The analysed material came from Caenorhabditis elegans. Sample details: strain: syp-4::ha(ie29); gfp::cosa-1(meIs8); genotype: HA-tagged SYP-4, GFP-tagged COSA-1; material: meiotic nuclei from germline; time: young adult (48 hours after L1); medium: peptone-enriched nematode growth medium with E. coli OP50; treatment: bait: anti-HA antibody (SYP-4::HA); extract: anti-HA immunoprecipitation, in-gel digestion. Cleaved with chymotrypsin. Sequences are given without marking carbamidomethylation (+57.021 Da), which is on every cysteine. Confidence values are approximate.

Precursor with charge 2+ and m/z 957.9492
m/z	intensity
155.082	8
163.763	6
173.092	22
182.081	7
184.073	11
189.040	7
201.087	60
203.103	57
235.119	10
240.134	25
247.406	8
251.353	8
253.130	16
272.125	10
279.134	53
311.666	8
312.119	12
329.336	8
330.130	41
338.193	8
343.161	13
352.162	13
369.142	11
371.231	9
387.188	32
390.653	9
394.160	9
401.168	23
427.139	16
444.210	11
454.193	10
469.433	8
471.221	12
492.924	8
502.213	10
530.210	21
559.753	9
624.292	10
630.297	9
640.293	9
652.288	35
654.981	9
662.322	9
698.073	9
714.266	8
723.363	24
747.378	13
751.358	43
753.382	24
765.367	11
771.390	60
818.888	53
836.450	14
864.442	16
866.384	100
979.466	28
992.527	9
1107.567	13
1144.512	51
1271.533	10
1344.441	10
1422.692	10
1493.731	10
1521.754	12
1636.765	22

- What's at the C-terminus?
  Y, tyrosine.

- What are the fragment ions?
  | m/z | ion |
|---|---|
| 771.390 | b(7) |
| 201.087 | b(2) |
| 818.888 | b(14)^2 |
| 279.134 | y(2) |
| 1144.512 | y(9) |
| 751.358 | int(PKCEHV) |
| 330.130 | b(3) |
| 652.288 | int(PKCEH) |
| 753.382 | b(7)-H2O |
| 401.168 | b(4) |
| 1636.765 | b(14) |
| 173.092 | a(2) |
| 530.210 | b(5) |
| 427.139 | int(CEH) |
| 352.162 | int(HVD) |
| 312.119 | b(3)-H2O |
| 502.213 | a(5) |
| 640.293 | b(6)-H2O |
| 394.160 | y(3) |
| 371.231 | int(EKL) |
| 182.081 | y(1) |

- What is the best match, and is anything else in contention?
  AEEAEKLPKCEHVDPY (prob. 99%)

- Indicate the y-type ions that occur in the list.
  y1, y2, y3 and y9.

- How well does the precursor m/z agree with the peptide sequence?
  By calculation the m/z is 957.9487, which means an error of +0.5 ppm.